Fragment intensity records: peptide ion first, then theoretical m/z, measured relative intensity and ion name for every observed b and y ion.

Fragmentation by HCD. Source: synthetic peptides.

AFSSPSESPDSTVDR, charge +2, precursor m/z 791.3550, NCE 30
175.119 201 y(1)
219.113 490 b(2)
306.145 103 b(3)
577.294 230 y(5)
595.270 930 y(11)++
638.786 117 y(12)++
692.321 73 y(6)
789.374 535 y(7)
876.406 544 y(8)
1005.448 216 y(9)
1092.480 297 y(10)
1189.533 999 y(11)
1276.565 110 y(12)
1363.597 239 y(13)

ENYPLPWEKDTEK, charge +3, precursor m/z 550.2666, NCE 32
147.113 77 y(1)
244.093 170 b(2)
276.155 5 y(2)
377.203 64 y(3)
407.156 8 b(3)
468.227 53 y(7)++
492.230 56 y(4)
516.753 999 y(8)++
573.295 175 y(9)++
620.325 73 y(5)
621.822 188 y(10)++
703.354 72 y(11)++
749.368 153 y(6)
935.447 146 y(7)
1032.500 482 y(8)
1145.584 28 y(9)
1242.636 6 y(10)

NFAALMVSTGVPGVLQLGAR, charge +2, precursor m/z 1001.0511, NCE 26
175.119 9 y(1)
246.156 4 y(2)
262.119 41 b(2)
303.178 39 y(3)
333.156 57 b(3)
404.193 120 b(4)
416.262 21 y(4)
517.277 134 b(5)
544.320 43 y(5)
648.317 154 b(6)
657.404 64 y(6)
747.386 164 b(7)
813.494 18 y(8)
834.418 46 b(8)
910.547 999 y(9)
935.466 8 b(9)
992.487 95 b(10)
1009.615 97 y(10)
1066.637 274 y(11)
1091.555 116 b(11)
1167.684 126 y(12)
1254.716 366 y(13)
1344.698 7 b(14)
1353.785 146 y(14)
1484.825 87 y(15)
1597.909 24 y(16)

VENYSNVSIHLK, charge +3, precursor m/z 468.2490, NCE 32
147.113 110 y(1)
199.132 8 y(3)++
229.118 390 b(2)
255.674 12 y(4)++
260.197 172 y(2)
299.190 47 y(5)++
343.161 218 b(3)
348.724 23 y(6)++
397.256 505 y(3)
405.745 20 y(7)++
449.261 39 y(8)++
506.225 81 b(4)
510.340 211 y(4)
530.793 36 y(9)++
587.814 20 y(10)++
593.257 23 b(5)
597.372 999 y(5)
652.336 19 y(11)++
696.440 248 y(6)
707.299 51 b(6)
806.368 5 b(7)
810.483 228 y(7)
897.515 424 y(8)
1060.579 72 y(9)

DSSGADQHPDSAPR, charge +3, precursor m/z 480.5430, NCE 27
175.119 147 y(1)
203.066 216 b(2)
272.172 41 y(2)
321.664 75 y(6)++
390.193 123 y(7)++
430.241 44 y(4)
454.223 72 y(8)++
511.736 292 y(9)++
547.255 282 y(10)++
575.765 863 y(11)++
619.281 999 y(12)++
642.321 440 y(6)
779.379 50 y(7)

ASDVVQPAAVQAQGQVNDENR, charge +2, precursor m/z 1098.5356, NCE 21
175.119 46 y(1)
274.103 69 b(3)
289.162 53 y(2)
373.172 384 b(4)
418.204 53 y(3)
472.240 516 b(5)
533.231 73 y(4)
600.299 682 b(6)
647.274 189 y(5)
697.352 36 b(7)
746.343 115 y(6)
750.363 13 y(14)++
768.389 108 b(8)
798.890 413 y(15)++
839.426 189 b(9)
862.919 490 y(16)++
874.401 35 y(7)
912.453 157 y(17)++
931.423 244 y(8)
938.494 271 b(10)
961.988 46 y(18)++
1019.501 21 y(19)++
1059.481 151 y(9)
1066.553 116 b(11)
1130.518 223 y(10)
1137.590 95 b(12)
1258.577 370 y(11)
1265.648 112 b(13)
1322.670 17 b(14)
1357.646 224 y(12)
1428.683 141 y(13)
1450.729 40 b(15)
1499.720 39 y(14)
1549.797 66 b(16)
1596.772 999 y(15)
1663.840 27 b(17)
1724.831 125 y(16)
1823.899 20 y(17)

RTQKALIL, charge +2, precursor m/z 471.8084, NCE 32
132.102 165 y(1)
245.186 358 y(2)
257.658 21 b(4)++
258.156 21 b(2)
293.177 191 b(5)++
349.719 609 b(6)++
386.215 147 b(3)
406.261 191 b(7)++
514.310 331 b(4)
585.347 460 b(5)
698.431 999 b(6)
811.515 95 b(7)

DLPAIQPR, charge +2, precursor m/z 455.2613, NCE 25
229.118 45 b(2)
272.172 15 y(2)
326.171 7 b(3)
341.206 999 y(6)++
397.208 8 b(4)
397.748 2 y(7)++
400.230 32 y(3)
510.292 1 b(5)
513.314 77 y(4)
584.352 72 y(5)
681.404 245 y(6)

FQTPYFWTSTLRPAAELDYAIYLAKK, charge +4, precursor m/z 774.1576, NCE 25
147.113 75 y(1)
275.208 16 y(2)
276.134 999 b(2)
346.245 25 y(3)
377.182 424 b(3)
485.292 54 y(8)++
599.348 26 y(10)++
622.392 91 y(5)
675.046 21 y(18)+++
735.476 61 y(6)
770.755 58 y(20)+++
783.432 34 y(14)++
806.513 77 y(7)
819.777 53 y(21)+++
874.132 86 y(22)+++
906.483 900 y(23)+++
940.165 829 y(24)+++
969.577 50 y(8)
1012.065 82 y(18)++
1062.589 99 y(19)++
1084.604 41 y(9)
1155.628 92 y(20)++
1229.162 84 y(21)++